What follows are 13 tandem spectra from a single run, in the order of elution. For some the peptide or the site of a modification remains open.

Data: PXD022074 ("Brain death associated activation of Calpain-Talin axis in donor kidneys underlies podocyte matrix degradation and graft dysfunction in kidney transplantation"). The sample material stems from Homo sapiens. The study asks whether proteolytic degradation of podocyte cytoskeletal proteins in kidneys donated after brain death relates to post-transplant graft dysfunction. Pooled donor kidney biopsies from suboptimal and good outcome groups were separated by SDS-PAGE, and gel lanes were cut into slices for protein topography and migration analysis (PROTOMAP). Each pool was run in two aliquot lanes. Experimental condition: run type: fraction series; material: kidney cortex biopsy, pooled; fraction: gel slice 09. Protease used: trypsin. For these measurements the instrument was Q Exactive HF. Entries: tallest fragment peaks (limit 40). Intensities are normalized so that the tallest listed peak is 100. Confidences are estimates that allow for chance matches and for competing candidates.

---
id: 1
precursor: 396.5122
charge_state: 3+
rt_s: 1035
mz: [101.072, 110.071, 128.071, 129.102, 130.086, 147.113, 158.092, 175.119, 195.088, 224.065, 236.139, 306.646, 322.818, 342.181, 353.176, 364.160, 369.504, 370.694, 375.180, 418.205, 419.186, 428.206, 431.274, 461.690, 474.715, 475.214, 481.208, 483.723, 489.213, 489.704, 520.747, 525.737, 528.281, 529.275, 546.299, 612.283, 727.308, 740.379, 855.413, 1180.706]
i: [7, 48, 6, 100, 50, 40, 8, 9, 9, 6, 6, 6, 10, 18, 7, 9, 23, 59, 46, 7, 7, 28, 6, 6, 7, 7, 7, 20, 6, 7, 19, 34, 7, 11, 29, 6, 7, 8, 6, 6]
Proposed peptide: M(+15.99)GQDGHDRGAK, 0.99
Assignments: 147.113 is y1, 431.274 is y4, 546.299 is y5, 342.181 is y6^2+, 740.379 is y7, 370.694 is y7^2+, 855.413 is y8, 428.206 is y8^2+, 520.747 is y10^2+, 129.102 is y1-18, 130.086 is y1-17, 529.275 is y5-17, 483.723 is y9-17^2+, 375.180 is p-64^3+, 195.088 is GH internal, 101.072 is immonium Q, 110.071 is immonium H

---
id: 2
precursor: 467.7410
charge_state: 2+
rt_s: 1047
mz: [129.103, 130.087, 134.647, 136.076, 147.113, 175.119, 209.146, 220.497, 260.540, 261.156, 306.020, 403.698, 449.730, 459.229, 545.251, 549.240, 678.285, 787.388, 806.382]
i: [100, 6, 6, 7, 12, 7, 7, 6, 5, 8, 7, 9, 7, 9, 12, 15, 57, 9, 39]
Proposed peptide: KKEEMNR, 0.90
Assignments: 175.119 is y1, 549.240 is y4, 678.285 is y5, 806.382 is y6, 403.698 is y6^2+, 459.229 is p-17^2+

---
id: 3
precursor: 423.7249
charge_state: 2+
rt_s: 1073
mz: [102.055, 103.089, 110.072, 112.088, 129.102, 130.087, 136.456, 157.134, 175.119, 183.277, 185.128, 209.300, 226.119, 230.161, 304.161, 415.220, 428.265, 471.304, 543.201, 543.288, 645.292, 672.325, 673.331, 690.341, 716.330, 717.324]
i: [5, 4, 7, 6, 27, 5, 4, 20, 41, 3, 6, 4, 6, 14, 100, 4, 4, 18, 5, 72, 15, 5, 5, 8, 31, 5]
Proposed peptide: IASRDER, 0.65
Assignments: 175.119 is y1, 304.161 is y2, 185.128 is b2, 428.265 is b4, 543.288 is b5, 672.325 is b6, 645.292 is y5-17, 716.330 is y6-17, 157.134 is a2, 102.055 is immonium E, 112.088 is immonium R-17

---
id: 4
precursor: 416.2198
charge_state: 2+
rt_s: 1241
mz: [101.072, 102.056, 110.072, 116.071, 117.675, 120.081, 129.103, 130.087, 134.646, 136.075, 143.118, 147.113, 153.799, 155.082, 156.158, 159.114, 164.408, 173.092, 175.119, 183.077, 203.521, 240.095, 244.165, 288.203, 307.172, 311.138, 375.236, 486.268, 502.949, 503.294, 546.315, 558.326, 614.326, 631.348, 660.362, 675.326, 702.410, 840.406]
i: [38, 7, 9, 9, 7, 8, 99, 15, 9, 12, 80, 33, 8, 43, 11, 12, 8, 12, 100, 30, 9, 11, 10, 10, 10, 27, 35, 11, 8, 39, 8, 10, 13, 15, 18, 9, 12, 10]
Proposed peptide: EAQQSLR, 0.90
Assignments: 175.119 is y1, 288.203 is y2, 375.236 is y3, 503.294 is y4, 631.348 is y5, 486.268 is y4-17, 614.326 is y5-17, 307.172 is y5-18^2+, 183.077 is b2-18, 311.138 is b3-18, 102.056 is a1, 173.092 is a2, 101.072 is immonium Q

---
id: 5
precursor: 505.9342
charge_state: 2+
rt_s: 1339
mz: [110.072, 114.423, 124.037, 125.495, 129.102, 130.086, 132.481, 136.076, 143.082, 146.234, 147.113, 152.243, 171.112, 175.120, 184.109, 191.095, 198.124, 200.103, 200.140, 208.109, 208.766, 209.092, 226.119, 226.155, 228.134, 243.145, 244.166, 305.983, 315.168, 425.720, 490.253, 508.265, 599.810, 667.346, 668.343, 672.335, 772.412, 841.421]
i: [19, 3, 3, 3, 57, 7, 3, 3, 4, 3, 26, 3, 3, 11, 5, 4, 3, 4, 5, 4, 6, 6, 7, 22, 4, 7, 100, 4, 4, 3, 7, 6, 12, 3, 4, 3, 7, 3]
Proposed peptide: no peptide assigned

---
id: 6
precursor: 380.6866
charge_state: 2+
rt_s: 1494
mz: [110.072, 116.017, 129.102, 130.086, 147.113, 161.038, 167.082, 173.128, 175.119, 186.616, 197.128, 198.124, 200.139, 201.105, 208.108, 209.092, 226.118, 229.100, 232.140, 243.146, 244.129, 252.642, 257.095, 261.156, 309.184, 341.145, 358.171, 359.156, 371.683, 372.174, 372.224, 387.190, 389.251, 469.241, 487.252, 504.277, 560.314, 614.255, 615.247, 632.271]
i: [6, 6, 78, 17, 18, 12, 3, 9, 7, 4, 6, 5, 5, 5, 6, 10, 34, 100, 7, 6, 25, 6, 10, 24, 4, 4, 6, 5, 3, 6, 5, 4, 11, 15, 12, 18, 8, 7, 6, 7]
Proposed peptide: unassigned

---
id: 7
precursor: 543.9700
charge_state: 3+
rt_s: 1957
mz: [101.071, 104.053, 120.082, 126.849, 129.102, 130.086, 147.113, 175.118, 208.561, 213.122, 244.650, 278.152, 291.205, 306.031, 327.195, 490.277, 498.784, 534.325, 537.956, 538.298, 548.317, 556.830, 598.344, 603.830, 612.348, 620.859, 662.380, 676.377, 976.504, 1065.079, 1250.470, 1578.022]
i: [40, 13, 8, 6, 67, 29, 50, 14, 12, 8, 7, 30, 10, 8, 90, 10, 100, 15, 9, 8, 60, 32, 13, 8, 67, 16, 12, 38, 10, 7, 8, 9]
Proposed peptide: no confident match

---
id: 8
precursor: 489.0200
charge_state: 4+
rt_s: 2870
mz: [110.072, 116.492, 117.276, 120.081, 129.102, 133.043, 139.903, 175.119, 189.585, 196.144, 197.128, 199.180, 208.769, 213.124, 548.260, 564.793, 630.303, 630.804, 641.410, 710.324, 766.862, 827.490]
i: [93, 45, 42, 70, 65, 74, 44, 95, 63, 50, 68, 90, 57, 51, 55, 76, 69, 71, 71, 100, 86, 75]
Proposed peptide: unassigned

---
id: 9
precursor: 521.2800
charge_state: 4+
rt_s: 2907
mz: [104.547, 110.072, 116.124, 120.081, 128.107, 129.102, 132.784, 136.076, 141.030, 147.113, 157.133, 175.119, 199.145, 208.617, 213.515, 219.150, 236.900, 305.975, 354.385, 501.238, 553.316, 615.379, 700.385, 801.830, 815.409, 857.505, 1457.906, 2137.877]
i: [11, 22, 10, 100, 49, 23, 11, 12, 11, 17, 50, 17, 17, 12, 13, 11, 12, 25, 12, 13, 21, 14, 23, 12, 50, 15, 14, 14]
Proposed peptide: unassigned

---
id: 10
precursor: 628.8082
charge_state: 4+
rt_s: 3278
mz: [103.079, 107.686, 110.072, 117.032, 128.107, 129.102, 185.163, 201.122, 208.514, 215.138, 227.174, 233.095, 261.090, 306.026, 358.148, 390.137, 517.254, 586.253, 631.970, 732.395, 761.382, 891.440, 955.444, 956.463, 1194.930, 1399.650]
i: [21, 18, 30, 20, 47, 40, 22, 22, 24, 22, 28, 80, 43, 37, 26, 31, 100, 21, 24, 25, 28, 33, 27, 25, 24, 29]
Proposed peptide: MEEIVEGC(+57.02)TGALHILARDPMNR, 0.60
Assignments: 517.254 is y4, 732.395 is y13^2+, 891.440 is y16^2+, 261.090 is b2, 390.137 is b3, 233.095 is a2, 227.174 is IL internal, 110.072 is immonium H

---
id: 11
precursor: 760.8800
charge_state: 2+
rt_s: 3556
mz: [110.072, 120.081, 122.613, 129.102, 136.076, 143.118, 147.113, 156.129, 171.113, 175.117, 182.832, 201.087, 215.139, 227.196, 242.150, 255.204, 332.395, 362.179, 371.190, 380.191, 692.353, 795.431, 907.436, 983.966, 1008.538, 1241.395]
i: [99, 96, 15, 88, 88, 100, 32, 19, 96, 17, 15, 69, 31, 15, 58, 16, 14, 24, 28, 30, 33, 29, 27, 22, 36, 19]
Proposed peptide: no confident match

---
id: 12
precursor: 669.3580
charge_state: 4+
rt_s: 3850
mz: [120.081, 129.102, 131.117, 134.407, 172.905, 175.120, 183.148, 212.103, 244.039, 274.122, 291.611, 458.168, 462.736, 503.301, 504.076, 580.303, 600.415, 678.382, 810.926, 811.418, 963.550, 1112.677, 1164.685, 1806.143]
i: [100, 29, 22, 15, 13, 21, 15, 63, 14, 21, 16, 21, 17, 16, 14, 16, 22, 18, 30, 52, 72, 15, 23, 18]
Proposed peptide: unassigned

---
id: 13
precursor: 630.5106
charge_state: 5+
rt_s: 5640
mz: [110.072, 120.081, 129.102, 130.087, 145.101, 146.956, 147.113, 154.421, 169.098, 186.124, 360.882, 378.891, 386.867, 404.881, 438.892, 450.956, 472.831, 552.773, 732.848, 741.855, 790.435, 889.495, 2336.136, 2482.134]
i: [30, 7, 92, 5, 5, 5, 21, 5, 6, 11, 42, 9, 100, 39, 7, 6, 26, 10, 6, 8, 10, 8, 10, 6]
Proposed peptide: no peptide assigned